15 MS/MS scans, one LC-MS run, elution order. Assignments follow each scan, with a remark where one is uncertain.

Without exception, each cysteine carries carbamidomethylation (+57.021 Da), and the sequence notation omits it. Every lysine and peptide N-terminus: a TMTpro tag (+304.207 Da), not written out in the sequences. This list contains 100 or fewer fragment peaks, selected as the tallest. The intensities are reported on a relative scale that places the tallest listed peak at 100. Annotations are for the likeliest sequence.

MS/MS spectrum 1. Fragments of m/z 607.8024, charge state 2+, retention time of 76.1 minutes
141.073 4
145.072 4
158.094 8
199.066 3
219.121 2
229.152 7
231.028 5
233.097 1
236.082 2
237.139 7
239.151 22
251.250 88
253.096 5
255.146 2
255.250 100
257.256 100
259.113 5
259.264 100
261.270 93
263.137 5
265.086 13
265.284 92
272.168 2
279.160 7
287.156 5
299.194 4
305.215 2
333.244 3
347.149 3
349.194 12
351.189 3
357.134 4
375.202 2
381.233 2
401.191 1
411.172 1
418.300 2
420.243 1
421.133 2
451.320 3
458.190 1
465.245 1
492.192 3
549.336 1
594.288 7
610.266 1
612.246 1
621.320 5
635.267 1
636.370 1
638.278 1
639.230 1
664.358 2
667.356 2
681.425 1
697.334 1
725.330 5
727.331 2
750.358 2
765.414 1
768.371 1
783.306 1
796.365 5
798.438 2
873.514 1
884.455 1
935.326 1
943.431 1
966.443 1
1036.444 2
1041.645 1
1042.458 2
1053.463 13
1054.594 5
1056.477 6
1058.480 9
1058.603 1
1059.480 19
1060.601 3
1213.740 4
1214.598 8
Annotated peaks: 272.168 [y2 +PR], 621.320 [y5 +MAF], 750.358 [y6 +E], 465.245 [b1 +C], 594.288 [b2 +E], 725.330 [b3 +M], 796.365 [b4 +A], 943.431 [b5 +F], 158.094 [y1-NH3], 255.146 [y2-NH3], 697.334 [a3], 768.371 [a4], 1214.598 [precursor], 305.215 [cleaved tag]
Possible peptides: {"CEMAFPR": "40%"}

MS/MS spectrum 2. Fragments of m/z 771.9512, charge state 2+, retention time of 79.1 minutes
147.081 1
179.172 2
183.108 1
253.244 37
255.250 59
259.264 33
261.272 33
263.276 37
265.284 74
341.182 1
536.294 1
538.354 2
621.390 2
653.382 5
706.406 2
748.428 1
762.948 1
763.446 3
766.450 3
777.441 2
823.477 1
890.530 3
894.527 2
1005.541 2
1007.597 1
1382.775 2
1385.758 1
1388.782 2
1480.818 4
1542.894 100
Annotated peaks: 538.354 [y2 +SK], 653.382 [y3 +D], 766.450 [y4 +I], 894.527 [y6 +GA], 1007.597 [y7 +I], 536.294 [b3 +GSS], 706.406 [b5 +IG], 777.441 [b6 +A], 890.530 [b7 +I], 1005.541 [b8 +D], 762.948 [precursor-H2O^2], 763.446 [precursor-NH3^2], 1542.894 [precursor]
Possible peptides: {"GSSIGAIDSK": "90%"}
Modifications: only the fixed ones; Calculated monoisotopic mass: 1541.8910 Da

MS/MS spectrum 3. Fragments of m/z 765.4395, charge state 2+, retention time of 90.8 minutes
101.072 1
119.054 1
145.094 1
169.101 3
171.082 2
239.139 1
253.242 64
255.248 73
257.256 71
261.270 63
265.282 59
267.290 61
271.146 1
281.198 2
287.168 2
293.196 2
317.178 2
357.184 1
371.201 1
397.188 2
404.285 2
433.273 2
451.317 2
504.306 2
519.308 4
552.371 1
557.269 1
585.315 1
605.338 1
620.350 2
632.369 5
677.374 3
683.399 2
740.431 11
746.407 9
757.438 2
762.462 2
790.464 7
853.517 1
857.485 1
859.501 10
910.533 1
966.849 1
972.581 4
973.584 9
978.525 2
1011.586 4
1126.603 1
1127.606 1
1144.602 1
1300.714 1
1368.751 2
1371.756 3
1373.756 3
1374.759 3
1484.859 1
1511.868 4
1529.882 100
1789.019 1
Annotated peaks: 451.317 [y1 +K], 552.371 [y2 +T], 683.399 [y3 +M], 740.431 [y4 +G], 853.517 [y5 +I], 910.533 [y6 +G], 1011.586 [y7 +T], 1126.603 [y8 +D], 404.285 [b1 +V], 519.308 [b2 +D], 620.350 [b3 +T], 677.374 [b4 +G], 790.464 [b5 +I], 978.525 [b7 +GM], 762.462 [a5], 1529.882 [precursor], 1127.606 [y8 13C]
Possible peptides: {"VDTGIGMTK": "90%"}
Modifications: only the fixed ones; Calculated monoisotopic mass: 1528.8780 Da

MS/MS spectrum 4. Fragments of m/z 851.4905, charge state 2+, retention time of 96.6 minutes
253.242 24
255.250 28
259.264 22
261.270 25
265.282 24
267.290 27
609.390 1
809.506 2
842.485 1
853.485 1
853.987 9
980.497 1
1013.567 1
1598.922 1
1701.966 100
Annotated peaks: 609.390 [y3 +TGK], 809.506 [y5 +SL], 980.497 [b7], 842.485 [precursor-H2O^2], 1701.966 [precursor]
Possible peptides: {"AMTGEVSLTGK": "85%"}
Modifications: only the fixed ones; Calculated monoisotopic mass: 1700.9628 Da; Organism: Cricetulus griseus

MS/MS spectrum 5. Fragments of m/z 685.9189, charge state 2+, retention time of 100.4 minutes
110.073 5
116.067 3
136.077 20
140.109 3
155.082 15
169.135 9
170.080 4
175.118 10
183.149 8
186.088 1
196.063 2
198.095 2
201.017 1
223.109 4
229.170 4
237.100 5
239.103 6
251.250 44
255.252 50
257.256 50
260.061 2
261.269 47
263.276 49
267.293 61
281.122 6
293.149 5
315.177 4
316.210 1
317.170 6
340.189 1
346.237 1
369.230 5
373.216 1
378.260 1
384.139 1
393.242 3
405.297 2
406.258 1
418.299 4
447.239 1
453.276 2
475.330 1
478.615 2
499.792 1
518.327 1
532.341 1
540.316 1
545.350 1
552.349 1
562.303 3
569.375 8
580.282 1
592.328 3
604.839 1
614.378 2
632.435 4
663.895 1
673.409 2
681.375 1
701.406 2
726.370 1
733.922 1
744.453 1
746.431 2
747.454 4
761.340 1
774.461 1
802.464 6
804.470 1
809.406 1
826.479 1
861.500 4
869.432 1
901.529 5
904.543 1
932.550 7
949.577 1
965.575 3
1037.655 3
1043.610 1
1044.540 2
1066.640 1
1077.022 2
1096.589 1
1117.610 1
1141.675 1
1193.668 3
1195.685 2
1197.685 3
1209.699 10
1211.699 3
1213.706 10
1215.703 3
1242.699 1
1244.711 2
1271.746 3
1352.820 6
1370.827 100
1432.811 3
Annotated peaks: 175.118 [y1 +R], 569.375 [y5], 965.575 [y9], 406.258 [b1 +T], 673.409 [b4 +GPI], 802.464 [b5 +E], 901.529 [b6 +V], 453.276 [y4-NH3], 552.349 [y5-NH3], 378.260 [a1], 532.341 [a3], 774.461 [a5], 1370.827 [precursor]
Possible peptides: {"TGPIEVPVVR": "45%"}

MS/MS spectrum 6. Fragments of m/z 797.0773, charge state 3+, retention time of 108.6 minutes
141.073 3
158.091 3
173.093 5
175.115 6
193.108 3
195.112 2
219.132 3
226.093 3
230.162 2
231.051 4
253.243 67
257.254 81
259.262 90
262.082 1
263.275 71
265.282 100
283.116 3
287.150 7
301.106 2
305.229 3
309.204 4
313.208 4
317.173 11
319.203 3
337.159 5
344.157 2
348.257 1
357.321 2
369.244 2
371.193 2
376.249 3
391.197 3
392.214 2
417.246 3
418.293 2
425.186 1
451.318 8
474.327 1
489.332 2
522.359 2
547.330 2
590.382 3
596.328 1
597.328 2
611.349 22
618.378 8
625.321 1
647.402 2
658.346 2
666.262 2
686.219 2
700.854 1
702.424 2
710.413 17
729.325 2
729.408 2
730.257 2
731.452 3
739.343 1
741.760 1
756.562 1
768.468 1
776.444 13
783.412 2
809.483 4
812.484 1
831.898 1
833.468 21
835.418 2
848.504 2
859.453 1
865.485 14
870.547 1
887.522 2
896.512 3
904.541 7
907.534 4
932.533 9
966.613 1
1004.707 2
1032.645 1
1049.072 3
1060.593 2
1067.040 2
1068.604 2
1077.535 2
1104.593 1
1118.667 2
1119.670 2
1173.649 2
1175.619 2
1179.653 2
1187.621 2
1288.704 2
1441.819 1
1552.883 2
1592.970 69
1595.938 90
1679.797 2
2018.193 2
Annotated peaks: 451.318 [y1 +K], 611.349 [y2 +C], 710.413 [y3 +V], 376.249 [b1 +A], 489.332 [b2 +L], 590.382 [b3 +T], 647.402 [b4 +G], 776.444 [b5 +E], 833.468 [b6 +G], 932.533 [b7 +V], 1060.593 [b8 +Q], 1175.619 [b9 +D], 1679.797 [b13], 348.257 [a1], 904.541 [a7]
Possible peptides: {"ALTGEGVQDGM[Oxidation]NWVCK": "90%"}
Modifications: oxidation on M11; Calculated monoisotopic mass: 2388.2063 Da

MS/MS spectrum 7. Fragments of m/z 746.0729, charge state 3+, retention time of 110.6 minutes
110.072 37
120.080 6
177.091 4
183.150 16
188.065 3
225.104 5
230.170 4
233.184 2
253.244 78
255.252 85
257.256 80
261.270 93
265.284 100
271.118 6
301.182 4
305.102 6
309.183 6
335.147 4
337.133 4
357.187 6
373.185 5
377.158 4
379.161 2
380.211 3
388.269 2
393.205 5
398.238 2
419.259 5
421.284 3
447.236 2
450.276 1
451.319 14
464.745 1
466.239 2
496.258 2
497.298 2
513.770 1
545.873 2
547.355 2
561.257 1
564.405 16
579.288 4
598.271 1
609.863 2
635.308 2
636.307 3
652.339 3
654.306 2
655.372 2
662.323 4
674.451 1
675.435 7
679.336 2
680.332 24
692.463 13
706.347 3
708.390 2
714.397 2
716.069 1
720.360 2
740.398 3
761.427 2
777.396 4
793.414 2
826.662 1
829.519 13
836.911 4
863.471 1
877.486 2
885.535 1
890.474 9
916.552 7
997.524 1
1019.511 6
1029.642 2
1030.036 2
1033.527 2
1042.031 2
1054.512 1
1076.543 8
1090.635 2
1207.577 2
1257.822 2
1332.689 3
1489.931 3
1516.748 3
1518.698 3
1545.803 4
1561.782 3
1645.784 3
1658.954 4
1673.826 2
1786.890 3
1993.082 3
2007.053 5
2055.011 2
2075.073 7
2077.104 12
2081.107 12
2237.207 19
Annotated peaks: 451.319 [y1 +K], 564.405 [y2 +L], 692.463 [y3 +Q], 829.519 [y4 +H], 916.552 [y5 +S], 1029.642 [y6 +L], 419.259 [b1 +N], 579.288 [b2 +C], 680.332 [b3 +T], 777.396 [b4 +P], 890.474 [b5 +I], 1019.511 [b6 +E], 1076.543 [b7 +G], 1207.577 [b8 +M], 836.911 [b12^2], 674.451 [y3-H2O], 675.435 [y3-NH3], 450.276 [y5-NH3^2], 662.323 [b3-H2O], 652.339 [a3], 740.398 [precursor-NH3^3], 466.239 [int LSHQ], 110.072 [immonium H]
Possible peptides: {"NCTPIEGMLSHQLK": "99%"}
Modifications: only the fixed ones; Calculated monoisotopic mass: 2235.2001 Da; Organism: Cricetulus griseus

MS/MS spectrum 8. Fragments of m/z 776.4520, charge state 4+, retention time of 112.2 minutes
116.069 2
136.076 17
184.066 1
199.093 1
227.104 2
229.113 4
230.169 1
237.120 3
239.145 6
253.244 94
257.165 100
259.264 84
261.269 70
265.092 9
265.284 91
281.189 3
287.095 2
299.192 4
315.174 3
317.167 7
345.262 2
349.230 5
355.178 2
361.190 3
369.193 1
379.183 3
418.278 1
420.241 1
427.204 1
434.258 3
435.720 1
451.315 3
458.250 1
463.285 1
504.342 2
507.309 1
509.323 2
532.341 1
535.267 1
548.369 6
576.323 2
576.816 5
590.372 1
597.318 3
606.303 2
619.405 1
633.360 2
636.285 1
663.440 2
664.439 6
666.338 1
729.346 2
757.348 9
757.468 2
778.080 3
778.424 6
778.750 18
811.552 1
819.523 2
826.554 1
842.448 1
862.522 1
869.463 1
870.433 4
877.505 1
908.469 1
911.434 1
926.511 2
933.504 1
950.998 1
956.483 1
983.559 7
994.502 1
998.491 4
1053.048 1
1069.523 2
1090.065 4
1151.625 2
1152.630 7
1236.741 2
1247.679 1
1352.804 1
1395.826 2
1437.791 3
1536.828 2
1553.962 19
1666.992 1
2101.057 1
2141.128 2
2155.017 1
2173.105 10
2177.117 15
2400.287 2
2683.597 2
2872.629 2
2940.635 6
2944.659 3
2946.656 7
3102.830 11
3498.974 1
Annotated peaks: 451.315 [y1 +K], 548.369 [y2 +P], 619.405 [y5^2 +WAK], 1352.804 [y6 +D], 2683.597 [y16], 420.241 [b1 +D], 606.303 [b3 +GE], 1437.791 [b8], 1536.828 [b9 +V], 933.504 [b12^2 +TLD], 1053.048 [b14-H2O^2]
Possible peptides: {"DGEIDGNKVTLDWAKPK": "75%"}

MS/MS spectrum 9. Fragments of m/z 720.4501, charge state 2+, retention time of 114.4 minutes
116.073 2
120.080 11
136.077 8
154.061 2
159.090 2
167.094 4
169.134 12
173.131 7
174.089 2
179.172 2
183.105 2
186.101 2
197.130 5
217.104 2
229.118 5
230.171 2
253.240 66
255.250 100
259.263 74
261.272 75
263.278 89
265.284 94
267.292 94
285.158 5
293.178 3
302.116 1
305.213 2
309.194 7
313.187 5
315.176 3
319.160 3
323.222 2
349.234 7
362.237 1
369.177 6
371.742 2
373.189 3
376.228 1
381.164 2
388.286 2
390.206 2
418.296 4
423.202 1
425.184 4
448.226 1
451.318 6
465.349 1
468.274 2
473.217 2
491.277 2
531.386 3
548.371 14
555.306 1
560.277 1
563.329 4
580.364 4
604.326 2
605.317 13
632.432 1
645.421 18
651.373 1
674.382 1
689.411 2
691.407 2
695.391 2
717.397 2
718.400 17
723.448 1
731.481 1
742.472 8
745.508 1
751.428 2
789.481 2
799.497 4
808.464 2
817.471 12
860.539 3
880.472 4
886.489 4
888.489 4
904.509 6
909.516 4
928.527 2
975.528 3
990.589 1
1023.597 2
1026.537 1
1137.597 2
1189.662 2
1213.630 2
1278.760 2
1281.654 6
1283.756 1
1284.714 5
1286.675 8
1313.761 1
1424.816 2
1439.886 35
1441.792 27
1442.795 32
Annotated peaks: 451.318 [y1 +K], 580.364 [y2 +E], 695.391 [y3 +D], 808.464 [y4 +L], 909.516 [y5 +T], 418.296 [b1 +L], 531.386 [b2 +L], 632.432 [b3 +T], 745.508 [b4 +L], 860.539 [b5 +D], 563.329 [y2-NH3], 1439.886 [precursor], 305.213 [cleaved tag]
Possible peptides: {"LLTLDEK": "70%"}

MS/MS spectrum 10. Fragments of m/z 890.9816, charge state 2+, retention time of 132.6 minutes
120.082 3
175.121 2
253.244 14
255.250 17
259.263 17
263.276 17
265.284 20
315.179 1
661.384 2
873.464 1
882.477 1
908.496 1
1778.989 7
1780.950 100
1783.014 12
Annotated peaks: 175.121 [y1 +R], 908.496 [y8], 661.384 [b4], 873.464 [b6 +PD], 882.477 [precursor-NH3^2], 1780.950 [precursor], 120.082 [immonium F]
Possible peptides: {"GLGEPDVFATAPFR": "60%"}

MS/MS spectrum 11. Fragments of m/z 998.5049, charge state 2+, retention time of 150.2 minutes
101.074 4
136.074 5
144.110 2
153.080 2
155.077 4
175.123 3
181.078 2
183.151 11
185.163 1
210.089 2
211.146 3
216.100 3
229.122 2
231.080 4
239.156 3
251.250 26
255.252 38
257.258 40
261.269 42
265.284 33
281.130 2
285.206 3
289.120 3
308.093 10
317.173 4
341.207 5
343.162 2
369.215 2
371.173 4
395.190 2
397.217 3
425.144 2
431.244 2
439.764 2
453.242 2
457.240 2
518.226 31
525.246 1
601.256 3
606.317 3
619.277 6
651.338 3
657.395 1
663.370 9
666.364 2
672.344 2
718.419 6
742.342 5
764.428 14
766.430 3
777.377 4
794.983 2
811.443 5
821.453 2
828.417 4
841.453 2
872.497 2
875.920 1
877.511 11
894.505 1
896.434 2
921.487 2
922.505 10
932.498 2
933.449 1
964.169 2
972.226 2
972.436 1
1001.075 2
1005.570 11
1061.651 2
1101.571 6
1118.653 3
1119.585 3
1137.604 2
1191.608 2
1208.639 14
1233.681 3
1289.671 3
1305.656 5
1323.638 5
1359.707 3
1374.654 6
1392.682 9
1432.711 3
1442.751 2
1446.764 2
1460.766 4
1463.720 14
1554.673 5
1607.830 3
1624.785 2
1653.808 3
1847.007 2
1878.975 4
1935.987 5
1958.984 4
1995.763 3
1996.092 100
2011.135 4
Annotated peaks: 308.093 [y2 +CE], 518.226 [y4 +PI], 619.277 [y5 +T], 651.338 [b3 +TNM], 764.428 [b4 +L], 877.511 [b5 +L], 1005.570 [b6 +Q], 1118.653 [b7 +L], 1233.681 [b8 +D], 1460.766 [b11-H2O]
Possible peptides: {"TNMLLQLDGSTPICE": "99%"}
Modifications: only the fixed ones; Calculated monoisotopic mass: 1994.9978 Da

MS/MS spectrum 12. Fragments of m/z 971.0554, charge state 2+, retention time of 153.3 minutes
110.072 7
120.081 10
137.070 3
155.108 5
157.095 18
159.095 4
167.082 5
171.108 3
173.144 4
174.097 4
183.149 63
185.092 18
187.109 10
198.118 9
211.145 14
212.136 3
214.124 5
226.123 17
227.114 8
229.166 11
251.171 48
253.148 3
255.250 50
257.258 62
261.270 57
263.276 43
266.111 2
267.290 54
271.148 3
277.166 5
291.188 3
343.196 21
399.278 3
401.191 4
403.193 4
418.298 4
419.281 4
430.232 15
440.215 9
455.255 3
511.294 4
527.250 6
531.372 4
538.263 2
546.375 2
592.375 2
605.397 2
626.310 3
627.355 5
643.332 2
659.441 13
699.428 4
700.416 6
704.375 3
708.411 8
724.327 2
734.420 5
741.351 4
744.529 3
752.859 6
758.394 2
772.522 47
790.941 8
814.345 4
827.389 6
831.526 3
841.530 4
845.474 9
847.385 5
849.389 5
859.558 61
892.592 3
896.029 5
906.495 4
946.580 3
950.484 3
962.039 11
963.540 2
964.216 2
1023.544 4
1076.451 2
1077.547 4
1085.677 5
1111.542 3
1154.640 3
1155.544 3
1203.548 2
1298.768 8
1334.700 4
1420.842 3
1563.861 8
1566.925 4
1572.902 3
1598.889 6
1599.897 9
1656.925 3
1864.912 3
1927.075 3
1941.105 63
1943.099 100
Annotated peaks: 343.196 [y3 +PIN], 430.232 [y4 +S], 643.332 [y6 +VN], 418.298 [b1 +L], 659.441 [b3 +QL], 772.522 [b4 +L], 859.558 [b5 +S], 1298.768 [b9], 1598.889 [b12 +VNS], 527.250 [y5-NH3], 626.310 [y6-NH3], 741.351 [y7-NH3], 841.530 [b5-H2O], 744.529 [a4], 962.039 [precursor-H2O^2], 1941.105 [precursor], 1599.897 [b12 13C]
Possible peptides: {"LQLLSPQVDVNSPIN": "99%"}
Modifications: only the fixed ones; Calculated monoisotopic mass: 1940.0903 Da

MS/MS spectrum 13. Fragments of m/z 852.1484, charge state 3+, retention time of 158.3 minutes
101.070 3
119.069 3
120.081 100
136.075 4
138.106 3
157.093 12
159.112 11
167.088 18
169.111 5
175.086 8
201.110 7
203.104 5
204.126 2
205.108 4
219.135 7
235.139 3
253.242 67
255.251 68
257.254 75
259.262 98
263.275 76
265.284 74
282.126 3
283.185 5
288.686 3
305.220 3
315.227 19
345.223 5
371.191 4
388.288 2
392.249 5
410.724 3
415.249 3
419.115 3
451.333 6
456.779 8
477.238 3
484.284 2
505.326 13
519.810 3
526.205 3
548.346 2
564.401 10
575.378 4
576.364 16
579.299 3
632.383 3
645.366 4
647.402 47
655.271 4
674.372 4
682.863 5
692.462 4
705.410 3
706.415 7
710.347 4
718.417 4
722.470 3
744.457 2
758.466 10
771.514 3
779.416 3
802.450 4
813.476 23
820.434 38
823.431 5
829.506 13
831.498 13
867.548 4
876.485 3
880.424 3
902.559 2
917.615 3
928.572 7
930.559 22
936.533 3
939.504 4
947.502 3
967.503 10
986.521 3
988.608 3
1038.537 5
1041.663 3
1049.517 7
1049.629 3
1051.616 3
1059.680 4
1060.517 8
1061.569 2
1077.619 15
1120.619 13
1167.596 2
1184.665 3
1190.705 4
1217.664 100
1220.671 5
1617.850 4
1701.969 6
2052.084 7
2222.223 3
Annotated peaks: 219.135 [y2 +TV], 392.249 [b1 +S], 505.326 [b2 +L], 576.364 [b3 +A], 705.410 [b4 +E], 820.434 [b5 +D], 967.503 [b6 +F], 1038.537 [b7 +A], 1167.596 [b8 +E], 939.504 [a6], 101.070 [immonium Q], 120.081 [immonium F]
Possible peptides: {"SLAEDFAEQPIKDAVITV": "85%"}
Modifications: only the fixed ones; Calculated monoisotopic mass: 2553.4187 Da

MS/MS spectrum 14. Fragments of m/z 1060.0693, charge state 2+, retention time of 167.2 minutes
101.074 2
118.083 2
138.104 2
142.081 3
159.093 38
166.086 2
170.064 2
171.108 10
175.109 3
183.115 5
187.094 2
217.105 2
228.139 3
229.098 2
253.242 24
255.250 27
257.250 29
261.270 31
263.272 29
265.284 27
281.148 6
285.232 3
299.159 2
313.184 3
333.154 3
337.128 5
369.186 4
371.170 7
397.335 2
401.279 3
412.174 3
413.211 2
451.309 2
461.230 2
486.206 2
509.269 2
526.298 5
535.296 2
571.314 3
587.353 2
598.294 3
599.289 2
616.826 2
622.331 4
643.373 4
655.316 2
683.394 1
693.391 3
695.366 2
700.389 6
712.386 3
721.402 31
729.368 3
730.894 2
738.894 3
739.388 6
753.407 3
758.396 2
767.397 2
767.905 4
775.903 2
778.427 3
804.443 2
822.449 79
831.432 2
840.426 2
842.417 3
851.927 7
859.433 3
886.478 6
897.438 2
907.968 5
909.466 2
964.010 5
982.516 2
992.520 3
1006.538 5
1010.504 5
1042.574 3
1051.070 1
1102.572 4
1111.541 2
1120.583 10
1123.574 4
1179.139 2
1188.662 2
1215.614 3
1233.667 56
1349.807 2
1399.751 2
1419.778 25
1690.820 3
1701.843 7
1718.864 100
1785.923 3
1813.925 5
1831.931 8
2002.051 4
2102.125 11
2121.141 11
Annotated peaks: 175.109 [y2 +GV], 401.279 [y4 +LL], 643.373 [y7 +GQG], 700.389 [y8 +G], 886.478 [y9 +W], 535.296 [b2 +ET], 622.331 [b3 +S], 721.402 [b4 +V], 822.449 [b5 +T], 1006.538 [b7 +PS], 1120.583 [b8 +N], 1233.667 [b9 +L], 1718.864 [b14], 1831.931 [b15 +L], 2002.051 [b17 +LG], 804.443 [b5-H2O], 1102.572 [b8-H2O], 1701.843 [b14-NH3], 1813.925 [b15-H2O], 1051.070 [precursor-H2O^2], 598.294 [int PSNLW], 655.316 [int PSNLWG], 159.093 [immonium W]
Possible peptides: {"ETSVTPSNLWGGQGLLGV": "99%"}
Modifications: only the fixed ones; Calculated monoisotopic mass: 2118.1282 Da; Organism: Cricetulus griseus

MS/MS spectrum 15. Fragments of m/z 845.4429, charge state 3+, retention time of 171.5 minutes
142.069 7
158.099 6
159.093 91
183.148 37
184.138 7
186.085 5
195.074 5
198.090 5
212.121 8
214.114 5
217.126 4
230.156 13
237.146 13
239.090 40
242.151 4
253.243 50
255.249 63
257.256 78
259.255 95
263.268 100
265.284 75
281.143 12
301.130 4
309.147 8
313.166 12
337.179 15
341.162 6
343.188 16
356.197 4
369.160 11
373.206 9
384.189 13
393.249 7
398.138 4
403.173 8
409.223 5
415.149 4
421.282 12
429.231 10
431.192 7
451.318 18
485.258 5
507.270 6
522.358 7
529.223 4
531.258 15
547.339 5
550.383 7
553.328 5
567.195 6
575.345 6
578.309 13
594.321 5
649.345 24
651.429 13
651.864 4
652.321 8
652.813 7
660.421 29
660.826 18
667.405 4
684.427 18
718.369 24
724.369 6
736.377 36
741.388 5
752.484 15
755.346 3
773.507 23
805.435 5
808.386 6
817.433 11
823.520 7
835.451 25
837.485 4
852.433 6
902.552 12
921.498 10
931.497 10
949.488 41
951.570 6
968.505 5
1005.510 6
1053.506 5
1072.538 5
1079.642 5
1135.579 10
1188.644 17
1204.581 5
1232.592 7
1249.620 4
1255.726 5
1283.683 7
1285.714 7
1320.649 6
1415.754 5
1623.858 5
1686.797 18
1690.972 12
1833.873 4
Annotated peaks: 684.427 [y6], 1285.714 [y12], 507.270 [b2 +SD], 578.309 [b3 +A], 649.345 [b4 +A], 736.377 [b5 +S], 835.451 [b6 +V], 949.488 [b7 +N], 1135.579 [b8 +W], 1249.620 [b9 +N], 1320.649 [b10 +A], 242.151 [y2-H2O], 667.405 [y6-NH3], 718.369 [b5-H2O], 817.433 [b6-H2O], 1232.592 [b9-NH3], 1686.797 [b14-NH3], 1833.873 [b15-NH3], 921.498 [a7], 384.189 [int APSQ], 531.258 [int PSQAF], 159.093 [immonium W]
Possible peptides: {"SDAASVNWNAPSQAFPLITQL": "99%"}
Modifications: only the fixed ones; Calculated monoisotopic mass: 2533.3137 Da

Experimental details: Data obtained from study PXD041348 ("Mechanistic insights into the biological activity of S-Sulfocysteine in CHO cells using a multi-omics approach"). Source species: Cricetulus griseus. Proteins were subjected to digestion with trypsin. Mass spectrometer: timsTOF Pro.